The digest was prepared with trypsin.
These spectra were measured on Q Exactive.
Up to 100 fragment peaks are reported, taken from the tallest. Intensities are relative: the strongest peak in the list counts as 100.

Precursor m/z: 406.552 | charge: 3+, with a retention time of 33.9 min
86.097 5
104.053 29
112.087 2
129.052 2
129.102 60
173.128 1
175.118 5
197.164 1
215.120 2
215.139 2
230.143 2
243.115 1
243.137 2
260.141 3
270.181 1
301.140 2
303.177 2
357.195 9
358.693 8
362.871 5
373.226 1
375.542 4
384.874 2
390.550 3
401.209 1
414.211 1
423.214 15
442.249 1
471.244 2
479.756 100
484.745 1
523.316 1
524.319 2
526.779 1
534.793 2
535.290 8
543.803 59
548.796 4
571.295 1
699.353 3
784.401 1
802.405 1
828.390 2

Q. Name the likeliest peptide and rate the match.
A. MKLEQERQR (very strong)

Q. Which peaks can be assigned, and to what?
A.
  479.756 y7++
  543.803 y8++
  104.053 Imm-M
  423.214 y6++
  358.693 y5++
  535.290 y8-NH3++
  362.871 y8+++
  175.118 y1
  86.097 Imm-L/I
  699.353 y5-NH3
  260.141 b2
  230.143 y3++
  112.087 Imm-R-NH3
  471.244 y7-NH3++
  828.390 y6-NH3
  534.793 y8-H2O++
  303.177 y2
  571.295 y4-NH3
  414.211 y6-H2O++
  243.115 b2-NH3
  373.226 b3
  442.249 y3-NH3